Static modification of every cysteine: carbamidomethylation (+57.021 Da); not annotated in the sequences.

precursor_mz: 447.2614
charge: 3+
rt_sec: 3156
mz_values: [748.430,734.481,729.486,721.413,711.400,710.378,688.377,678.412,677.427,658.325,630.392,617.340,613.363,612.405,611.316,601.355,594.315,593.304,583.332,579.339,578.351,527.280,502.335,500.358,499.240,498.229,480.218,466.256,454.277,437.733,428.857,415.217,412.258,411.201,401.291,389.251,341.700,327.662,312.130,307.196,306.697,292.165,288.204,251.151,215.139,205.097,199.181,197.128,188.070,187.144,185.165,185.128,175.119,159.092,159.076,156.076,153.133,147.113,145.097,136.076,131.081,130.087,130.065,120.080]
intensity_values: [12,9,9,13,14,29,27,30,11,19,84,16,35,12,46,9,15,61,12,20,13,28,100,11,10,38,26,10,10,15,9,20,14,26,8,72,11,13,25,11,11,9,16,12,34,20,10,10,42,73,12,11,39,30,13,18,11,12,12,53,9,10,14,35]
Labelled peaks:
175.12  y(1) +R
288.20  y(2) +L
389.25  y(3) +T
502.34  y(4) +L
630.39  y(5) +Q
312.13  b(3) +SSH
411.20  b(4) +V
498.23  b(5) +S
611.32  b(6) +L
710.38  b(7) +V
583.33  b(11)²⁺
613.36  y(5)-NH3
306.70  y(5)-H2O²⁺
480.22  b(5)-H2O
593.30  b(6)-H2O
187.14  internal LT-CO
197.13  internal LT-H2O
215.14  internal LT
499.24  b(5)+i
594.32  b(6)-H2O+i
Proposed sequence: SSHVSLVQLTLR
Match confidence: 99%
Modifications: none | Monoisotopic mass: 1338.7619 Da | Mass error: +0.3 ppm | Bonds covered: 9 of 11 | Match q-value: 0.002 | Source protein: Proliferating cell nuclear antigen (PCNA, P12004) | Protein's organism: Homo sapiens | Measured neutral mass: 1338.762 Da | Specificity: one end was not made by the enzyme | Residues the ladder does not order: S1-H3

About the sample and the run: organism=Homo sapiens. Sample conditions: material: kidney cells; treatment: proteasome inhibitor MG132; dose: 1 mM; time: 16 hours; medium: SILAC DMEM with 10% dialyzed fetal bovine serum; extract: K-ε-GG ubiquitin remnant peptide enrichment; method: SILAC (heavy Arg10/Lys6 vs light), Orbitrap Elite; silac mix: ASB11 overexpression (heavy) vs empty vector (light). The protein sample was treated with trypsin for digestion. These are HCD spectra.